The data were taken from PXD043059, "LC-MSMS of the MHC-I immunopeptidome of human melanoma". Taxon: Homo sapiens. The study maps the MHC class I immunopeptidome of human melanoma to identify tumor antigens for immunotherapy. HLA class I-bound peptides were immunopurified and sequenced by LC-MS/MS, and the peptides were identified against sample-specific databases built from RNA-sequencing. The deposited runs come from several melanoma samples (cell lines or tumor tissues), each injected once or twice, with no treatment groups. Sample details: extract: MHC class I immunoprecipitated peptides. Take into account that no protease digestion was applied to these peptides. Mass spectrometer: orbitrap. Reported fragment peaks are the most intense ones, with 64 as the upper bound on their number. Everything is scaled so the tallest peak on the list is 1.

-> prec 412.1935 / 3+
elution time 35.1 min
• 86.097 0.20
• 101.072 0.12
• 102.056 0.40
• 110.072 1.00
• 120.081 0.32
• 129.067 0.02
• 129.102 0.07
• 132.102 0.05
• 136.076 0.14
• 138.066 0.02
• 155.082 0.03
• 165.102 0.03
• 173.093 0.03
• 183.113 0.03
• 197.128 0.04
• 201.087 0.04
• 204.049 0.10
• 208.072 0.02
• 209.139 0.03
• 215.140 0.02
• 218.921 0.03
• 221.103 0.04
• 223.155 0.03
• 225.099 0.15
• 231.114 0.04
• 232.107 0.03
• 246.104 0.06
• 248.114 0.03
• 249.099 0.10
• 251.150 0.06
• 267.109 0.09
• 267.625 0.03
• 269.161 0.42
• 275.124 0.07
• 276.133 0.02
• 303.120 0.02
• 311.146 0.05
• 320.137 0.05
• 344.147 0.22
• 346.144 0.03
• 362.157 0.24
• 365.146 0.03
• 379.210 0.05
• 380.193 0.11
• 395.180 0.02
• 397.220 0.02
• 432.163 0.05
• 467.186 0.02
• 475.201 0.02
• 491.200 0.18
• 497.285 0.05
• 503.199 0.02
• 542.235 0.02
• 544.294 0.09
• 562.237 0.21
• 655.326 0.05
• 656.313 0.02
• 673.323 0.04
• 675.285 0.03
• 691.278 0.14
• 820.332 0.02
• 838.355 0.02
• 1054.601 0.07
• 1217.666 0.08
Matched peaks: immonium L/I = 86.097; immonium Q = 101.072; immonium E = 102.056; immonium H = 110.072; immonium F = 120.081; y(1) = 132.102; internal-EA-CO = 173.093; internal-EA = 201.087; b(2) = 225.099; b(4)++ = 246.104; internal-HE-H2O = 249.099; y(2)-H2O = 251.150; internal-HE = 267.109; y(2) = 269.161; internal-HH = 275.124; internal-FQ = 276.133; b(3)-H2O = 344.147; b(6)++ = 346.144; b(3) = 362.157; y(3)-H2O = 379.210; y(3)-NH3 = 380.193; y(3) = 397.220; internal-HEAE = 467.186; b(4) = 491.200; internal-EFQH = 542.235; b(5) = 562.237; y(5)-H2O = 655.326; b(6) = 691.278; b(7)-H2O = 820.332; b(7) = 838.355
Putative IDs: {"SHHEAEFQHL": 0.99}
Modified residues: none | Elemental formula: C54H75N17O17 | Monoisotopic mass: 1233.5527 Da | Intensity explained: 76% | Bond coverage: 8 of 9 | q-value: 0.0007 | Protein match: NBAS subunit of NRZ tethering complex (NBAS, A2RRP1) | Observed mass: 1233.559 Da